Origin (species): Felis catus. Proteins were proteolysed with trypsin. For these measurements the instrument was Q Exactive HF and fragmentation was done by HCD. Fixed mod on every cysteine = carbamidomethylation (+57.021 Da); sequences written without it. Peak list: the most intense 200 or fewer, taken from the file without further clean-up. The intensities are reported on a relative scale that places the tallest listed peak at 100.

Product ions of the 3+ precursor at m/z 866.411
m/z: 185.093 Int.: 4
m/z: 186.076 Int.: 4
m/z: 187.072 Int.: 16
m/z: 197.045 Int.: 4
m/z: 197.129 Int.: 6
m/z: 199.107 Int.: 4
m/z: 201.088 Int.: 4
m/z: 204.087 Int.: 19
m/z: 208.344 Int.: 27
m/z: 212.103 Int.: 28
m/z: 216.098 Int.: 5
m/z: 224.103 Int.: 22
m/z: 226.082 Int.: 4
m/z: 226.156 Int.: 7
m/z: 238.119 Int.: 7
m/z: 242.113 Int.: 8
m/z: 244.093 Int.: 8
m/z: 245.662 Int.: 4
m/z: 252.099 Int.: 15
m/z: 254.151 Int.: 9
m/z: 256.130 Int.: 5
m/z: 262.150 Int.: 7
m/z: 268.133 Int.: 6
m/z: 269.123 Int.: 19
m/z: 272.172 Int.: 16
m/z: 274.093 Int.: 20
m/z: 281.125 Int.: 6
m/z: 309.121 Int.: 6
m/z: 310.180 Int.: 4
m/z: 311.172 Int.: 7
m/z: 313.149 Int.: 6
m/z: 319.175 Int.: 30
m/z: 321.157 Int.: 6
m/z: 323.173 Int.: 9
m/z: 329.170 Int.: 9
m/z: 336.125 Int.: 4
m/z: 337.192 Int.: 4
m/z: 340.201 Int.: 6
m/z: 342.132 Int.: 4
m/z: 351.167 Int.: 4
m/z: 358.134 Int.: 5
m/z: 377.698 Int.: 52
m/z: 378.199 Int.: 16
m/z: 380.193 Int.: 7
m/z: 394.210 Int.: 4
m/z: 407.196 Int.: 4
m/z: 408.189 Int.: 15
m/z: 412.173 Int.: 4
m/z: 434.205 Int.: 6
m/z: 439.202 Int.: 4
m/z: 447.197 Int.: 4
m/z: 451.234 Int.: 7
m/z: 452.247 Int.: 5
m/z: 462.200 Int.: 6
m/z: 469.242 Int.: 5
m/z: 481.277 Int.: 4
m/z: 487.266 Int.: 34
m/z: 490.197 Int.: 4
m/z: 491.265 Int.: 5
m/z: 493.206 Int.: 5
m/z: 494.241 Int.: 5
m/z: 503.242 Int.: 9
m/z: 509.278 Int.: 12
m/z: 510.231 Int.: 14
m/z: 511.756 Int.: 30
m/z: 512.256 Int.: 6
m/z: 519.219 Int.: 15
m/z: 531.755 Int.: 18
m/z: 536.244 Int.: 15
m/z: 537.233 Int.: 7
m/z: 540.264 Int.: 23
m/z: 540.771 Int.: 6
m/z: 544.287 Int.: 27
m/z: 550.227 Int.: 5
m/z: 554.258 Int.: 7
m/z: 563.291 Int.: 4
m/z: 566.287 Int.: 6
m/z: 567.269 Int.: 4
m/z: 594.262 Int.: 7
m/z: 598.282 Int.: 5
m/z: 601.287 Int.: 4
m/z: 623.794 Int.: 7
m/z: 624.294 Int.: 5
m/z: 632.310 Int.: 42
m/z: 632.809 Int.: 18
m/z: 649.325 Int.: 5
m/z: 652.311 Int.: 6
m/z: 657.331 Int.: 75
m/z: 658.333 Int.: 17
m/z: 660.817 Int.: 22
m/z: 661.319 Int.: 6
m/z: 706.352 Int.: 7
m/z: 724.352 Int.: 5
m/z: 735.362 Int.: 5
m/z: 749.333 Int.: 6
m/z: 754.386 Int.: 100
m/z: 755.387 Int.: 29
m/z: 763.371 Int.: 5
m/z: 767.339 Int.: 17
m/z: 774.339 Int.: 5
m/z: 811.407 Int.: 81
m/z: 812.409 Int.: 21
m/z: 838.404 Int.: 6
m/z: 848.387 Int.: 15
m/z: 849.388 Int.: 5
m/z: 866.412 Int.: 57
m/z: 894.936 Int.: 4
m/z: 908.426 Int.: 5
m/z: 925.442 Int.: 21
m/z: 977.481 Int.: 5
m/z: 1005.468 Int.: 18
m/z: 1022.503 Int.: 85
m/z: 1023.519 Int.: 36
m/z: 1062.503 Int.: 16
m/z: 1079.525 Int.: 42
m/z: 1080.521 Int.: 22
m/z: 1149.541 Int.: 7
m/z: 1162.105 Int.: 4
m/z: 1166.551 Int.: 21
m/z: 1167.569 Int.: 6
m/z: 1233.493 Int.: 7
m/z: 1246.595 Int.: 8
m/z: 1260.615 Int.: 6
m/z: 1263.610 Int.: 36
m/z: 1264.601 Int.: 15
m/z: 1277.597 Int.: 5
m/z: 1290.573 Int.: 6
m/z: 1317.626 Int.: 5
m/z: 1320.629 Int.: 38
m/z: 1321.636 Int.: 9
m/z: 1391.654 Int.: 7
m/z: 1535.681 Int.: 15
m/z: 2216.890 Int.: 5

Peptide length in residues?
Peptide length = 30 residues.

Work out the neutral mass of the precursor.
It is 2596.211 Da, since (m/z − 1.00728) × 3 gives that value.

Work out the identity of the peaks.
{"262.150": "y2 +SR", "319.175": "y3 +G", "487.266": "y5 +PA", "544.287": "y6 +G", "657.331": "y7 +P(+15.99)", "329.170": "y7^2", "754.386": "y8 +P", "377.698": "y8^2", "811.407": "y9 +G", "925.442": "y10 +N", "1022.503": "y11 +P", "511.756": "y11^2", "1079.525": "y12 +G", "540.264": "y12^2", "1166.551": "y13 +S", "1263.610": "y14 +P", "632.310": "y14^2", "1320.629": "y15 +G", "660.817": "y15^2", "1391.654": "y16 +A", "894.936": "y21^2", "187.072": "b2 +GE", "358.134": "b4 +NG", "554.258": "b6 +PV", "1062.503": "b12", "1277.597": "b15 +GSA", "908.426": "y10-17", "1005.468": "y11-17", "503.242": "y11-17^2", "531.755": "y12-17^2", "1149.541": "y13-17", "1246.595": "y14-17", "623.794": "y14-17^2", "652.311": "y15-17^2", "536.244": "b6-18", "537.233": "b6-17", "594.262": "b7-17", "848.387": "b10-18", "1317.626": "b16-17", "866.412": "prec^3", "185.093": "internal PS", "197.129": "internal PV", "199.107": "internal PT", "212.103": "internal PN", "216.098": "internal GSA", "224.103": "internal GPS-18", "226.082": "internal EN-18", "238.119": "internal GPT-18", "242.113": "internal GPS", "244.093": "internal EN", "254.151": "internal GPV", "256.130": "internal GPT", "269.123": "internal NGP", "311.172": "internal GPVG", "313.149": "internal GPTG", "469.242": "internal PVGSAG", "510.231": "internal PSGPNG", "378.199": "y8^2 iso1", "512.256": "y11^2 iso1", "540.771": "y12^2 iso1", "624.294": "y14-17^2 iso1", "632.809": "y14^2 iso1", "658.333": "y7 iso1", "661.319": "y15^2 iso1", "755.387": "y8 iso1", "812.409": "y9 iso1", "849.388": "b10-18 iso1", "1080.521": "y12 iso1", "1321.636": "y15 iso1"}

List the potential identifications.
GENGPVGPTGPVGSAGPSGPNGPP(+15.99)GPAGSR
Probability correct: 0.90